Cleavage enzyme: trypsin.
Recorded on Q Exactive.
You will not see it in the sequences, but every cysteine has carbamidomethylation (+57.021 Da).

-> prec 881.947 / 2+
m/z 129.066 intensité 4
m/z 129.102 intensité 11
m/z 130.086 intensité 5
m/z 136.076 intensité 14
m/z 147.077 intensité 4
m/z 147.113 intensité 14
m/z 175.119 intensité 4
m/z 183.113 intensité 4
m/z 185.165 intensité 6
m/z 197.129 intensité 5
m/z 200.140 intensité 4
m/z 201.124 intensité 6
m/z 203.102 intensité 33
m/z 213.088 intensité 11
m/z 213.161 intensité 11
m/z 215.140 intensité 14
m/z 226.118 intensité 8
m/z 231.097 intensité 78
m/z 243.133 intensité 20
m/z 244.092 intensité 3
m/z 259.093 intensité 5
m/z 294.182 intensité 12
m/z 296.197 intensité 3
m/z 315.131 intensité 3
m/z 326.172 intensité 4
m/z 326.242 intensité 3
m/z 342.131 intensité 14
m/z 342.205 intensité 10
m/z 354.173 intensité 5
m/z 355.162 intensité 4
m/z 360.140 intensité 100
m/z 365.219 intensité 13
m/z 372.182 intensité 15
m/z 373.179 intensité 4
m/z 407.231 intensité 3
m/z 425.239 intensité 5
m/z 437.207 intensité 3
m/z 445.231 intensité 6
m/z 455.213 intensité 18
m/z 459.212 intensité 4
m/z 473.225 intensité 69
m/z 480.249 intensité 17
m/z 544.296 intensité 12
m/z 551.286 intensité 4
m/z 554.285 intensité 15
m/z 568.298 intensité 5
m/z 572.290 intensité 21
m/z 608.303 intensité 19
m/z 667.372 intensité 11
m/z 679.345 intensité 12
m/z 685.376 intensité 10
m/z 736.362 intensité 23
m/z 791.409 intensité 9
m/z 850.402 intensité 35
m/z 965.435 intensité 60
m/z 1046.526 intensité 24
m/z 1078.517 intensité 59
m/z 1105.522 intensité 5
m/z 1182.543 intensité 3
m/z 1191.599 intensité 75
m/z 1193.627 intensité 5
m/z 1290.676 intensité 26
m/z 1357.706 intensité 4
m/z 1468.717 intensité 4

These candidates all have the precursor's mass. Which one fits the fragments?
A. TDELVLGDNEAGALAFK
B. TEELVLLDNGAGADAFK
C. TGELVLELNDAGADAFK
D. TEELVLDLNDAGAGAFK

The answer is B, TEELVLLDNGAGADAFK.

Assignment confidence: 99%
Peak identities:
360.140 b3
231.097 b2
1191.599 y12
473.225 b4
965.435 y10
1078.517 y11
850.402 y9
203.102 a2
1290.676 y13
736.362 y8
572.290 b5
243.133 int EL
608.303 y6
455.213 b4-H2O
480.249 y4
554.285 b5-H2O
342.131 b3-H2O
147.113 y1
215.140 int EL-CO
365.219 y3
544.296 a5
294.182 y2
679.345 y7
129.102 y1-H2O
667.372 b6-H2O
213.088 b2-H2O
213.161 int LV
685.376 b6
342.205 int ELV
445.231 a4
185.165 int LV-CO
130.086 y1-NH3
259.093 int EE
129.066 int GA
551.286 y5
244.092 int GAD
326.242 int LVL
315.131 int AGAD